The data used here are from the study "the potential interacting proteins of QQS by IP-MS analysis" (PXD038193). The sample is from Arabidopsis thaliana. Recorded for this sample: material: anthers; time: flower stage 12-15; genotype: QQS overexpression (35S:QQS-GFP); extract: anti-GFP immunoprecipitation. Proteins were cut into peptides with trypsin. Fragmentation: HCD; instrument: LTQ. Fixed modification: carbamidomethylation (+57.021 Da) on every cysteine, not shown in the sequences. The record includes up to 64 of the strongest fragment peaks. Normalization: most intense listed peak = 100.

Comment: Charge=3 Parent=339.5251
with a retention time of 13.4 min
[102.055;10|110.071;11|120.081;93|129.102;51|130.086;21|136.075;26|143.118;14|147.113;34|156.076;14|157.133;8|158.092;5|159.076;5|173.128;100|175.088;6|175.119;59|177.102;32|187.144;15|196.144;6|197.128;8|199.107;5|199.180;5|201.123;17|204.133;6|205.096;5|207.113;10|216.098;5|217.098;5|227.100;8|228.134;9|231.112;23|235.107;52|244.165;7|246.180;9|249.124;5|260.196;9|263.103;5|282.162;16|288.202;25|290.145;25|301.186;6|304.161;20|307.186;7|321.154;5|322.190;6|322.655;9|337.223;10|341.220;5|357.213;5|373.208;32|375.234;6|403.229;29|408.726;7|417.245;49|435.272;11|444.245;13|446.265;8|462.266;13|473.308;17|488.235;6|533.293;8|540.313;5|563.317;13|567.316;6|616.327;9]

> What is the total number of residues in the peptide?
Residues: 9.

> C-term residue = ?
Lysine, K.

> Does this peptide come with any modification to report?
No, nothing to report.

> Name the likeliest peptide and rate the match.
SLSLKDPEK (prob. 99%)

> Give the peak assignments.
173.13 is a2, 129.10 is y1-H2O, 147.11 is y1, 373.21 is y3, 130.09 is y1-NH3, 201.12 is b2, 444.25 is internal SLKD, 102.06 is imm(E), 616.33 is y5, 408.73 is y7^2, 488.24 is y4, 357.21 is internal LKD

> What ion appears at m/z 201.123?
Peak at m/z 201.123, assigned b2: the first 2 residues (SL), charge 1+.

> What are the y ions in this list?
y1, y3, y4, y5 and y7.

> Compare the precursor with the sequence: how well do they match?
A theoretical m/z of 339.5256 puts the error at -1.5 ppm.